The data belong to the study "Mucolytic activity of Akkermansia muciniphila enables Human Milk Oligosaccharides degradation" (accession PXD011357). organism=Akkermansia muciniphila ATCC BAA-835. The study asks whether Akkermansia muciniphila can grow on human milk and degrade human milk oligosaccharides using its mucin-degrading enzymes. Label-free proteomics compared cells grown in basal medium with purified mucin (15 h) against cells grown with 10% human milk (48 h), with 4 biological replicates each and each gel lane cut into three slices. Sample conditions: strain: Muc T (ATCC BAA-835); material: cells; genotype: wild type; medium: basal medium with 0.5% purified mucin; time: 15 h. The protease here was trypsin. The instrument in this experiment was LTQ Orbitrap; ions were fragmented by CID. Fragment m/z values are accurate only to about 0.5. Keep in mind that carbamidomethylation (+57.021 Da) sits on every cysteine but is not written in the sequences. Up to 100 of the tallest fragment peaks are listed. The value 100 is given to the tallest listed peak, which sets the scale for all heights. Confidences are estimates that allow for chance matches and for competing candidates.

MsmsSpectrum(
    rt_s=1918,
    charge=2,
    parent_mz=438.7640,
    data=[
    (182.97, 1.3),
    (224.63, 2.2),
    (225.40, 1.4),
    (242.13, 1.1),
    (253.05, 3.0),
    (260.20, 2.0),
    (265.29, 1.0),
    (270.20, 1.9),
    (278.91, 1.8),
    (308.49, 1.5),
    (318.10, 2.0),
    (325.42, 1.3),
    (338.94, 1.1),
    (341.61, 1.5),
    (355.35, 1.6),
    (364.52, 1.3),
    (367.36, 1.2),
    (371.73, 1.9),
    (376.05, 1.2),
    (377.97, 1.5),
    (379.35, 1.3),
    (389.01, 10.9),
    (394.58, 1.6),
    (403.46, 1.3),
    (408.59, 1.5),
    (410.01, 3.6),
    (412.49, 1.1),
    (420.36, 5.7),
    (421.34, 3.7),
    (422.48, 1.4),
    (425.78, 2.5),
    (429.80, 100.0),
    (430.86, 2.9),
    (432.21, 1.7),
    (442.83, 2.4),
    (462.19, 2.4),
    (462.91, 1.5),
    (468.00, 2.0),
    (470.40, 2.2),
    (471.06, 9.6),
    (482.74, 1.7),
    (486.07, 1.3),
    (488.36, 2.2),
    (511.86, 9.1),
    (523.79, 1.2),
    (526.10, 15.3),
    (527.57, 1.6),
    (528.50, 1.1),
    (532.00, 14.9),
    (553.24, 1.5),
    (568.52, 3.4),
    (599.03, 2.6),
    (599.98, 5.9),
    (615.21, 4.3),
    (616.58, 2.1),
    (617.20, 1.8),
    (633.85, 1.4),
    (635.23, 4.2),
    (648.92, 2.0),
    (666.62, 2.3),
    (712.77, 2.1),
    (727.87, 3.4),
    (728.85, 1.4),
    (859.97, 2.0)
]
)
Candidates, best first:
- QLFVELK - 0.80
- none of these - 0.20
Fragment matches: y5^2 = 318.10 | b3 or y3 = 389.01 | prec-18^2 = 429.80 | b4-17 or y4-17 = 471.06 | y5 = 635.23